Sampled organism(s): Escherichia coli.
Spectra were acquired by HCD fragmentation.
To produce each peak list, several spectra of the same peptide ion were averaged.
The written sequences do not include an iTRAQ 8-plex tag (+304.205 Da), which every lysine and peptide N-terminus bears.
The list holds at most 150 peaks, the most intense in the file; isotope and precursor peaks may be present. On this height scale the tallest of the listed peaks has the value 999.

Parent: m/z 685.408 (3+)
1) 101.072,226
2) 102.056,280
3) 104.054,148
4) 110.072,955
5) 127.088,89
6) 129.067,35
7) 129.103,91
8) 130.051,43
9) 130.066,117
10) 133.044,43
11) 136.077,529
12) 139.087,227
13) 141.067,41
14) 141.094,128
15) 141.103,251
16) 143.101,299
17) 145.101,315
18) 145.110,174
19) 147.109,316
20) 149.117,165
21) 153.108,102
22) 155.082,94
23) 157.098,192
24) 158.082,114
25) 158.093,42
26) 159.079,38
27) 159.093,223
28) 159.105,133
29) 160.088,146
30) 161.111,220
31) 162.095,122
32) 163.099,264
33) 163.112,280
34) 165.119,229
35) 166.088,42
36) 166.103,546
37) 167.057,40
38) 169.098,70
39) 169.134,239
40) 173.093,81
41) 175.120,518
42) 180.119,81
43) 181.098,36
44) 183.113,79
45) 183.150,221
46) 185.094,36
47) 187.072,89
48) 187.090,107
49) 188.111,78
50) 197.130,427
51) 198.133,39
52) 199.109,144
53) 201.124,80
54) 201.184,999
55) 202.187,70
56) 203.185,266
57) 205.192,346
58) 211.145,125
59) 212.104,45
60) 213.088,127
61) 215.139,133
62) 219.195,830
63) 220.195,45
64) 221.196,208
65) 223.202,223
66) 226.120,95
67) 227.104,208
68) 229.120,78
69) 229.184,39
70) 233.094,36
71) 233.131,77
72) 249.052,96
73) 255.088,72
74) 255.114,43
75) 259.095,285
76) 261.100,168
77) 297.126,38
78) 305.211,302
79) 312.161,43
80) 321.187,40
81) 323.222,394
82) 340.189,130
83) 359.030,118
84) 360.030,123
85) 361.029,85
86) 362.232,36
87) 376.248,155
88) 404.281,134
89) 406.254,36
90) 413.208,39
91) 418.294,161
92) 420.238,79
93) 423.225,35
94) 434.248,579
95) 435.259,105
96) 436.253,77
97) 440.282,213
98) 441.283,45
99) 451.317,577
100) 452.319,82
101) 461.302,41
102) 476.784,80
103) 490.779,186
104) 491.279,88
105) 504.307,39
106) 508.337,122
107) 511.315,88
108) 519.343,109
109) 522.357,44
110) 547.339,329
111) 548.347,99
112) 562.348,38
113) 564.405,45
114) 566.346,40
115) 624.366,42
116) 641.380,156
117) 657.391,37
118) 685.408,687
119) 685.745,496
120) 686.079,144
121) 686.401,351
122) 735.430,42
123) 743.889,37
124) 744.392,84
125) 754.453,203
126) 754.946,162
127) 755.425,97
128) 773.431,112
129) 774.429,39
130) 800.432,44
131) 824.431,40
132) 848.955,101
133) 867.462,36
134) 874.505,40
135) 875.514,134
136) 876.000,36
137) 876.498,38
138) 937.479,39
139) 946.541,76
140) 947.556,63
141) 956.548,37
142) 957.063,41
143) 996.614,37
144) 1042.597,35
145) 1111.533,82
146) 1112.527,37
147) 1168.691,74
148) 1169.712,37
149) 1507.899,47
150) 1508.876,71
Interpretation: ELPELTAEFIKR (0.90)
Mods: only the fixed ones | Cleavages seen: 6 of 11 | Protein's organism: Escherichia coli | Stretches of unproven order: P3-E4, T6-A7, E8-K11
Peak annotations: 685.408 -> parent^3, 434.248 -> b1, 175.120 -> y1, 685.745 -> parent^3 M+1, 547.339 -> b2, 305.211 -> intact tag, 102.056 -> imm. E, 754.453 -> y10^2, 754.946 -> y10^2 M+1, 641.380 -> y8^2, 686.079 -> parent^3 M+2, 773.431 -> b4, 519.343 -> a2, 435.259 -> b1 M+1, 548.347 -> b2 M+1, 755.425 -> b4-18, 1168.691 -> y7, 1507.899 -> y10, 158.093 -> y1-17, 774.429 -> b4 M+1, 996.614 -> y5, 1169.712 -> y7 M+1, 406.254 -> a1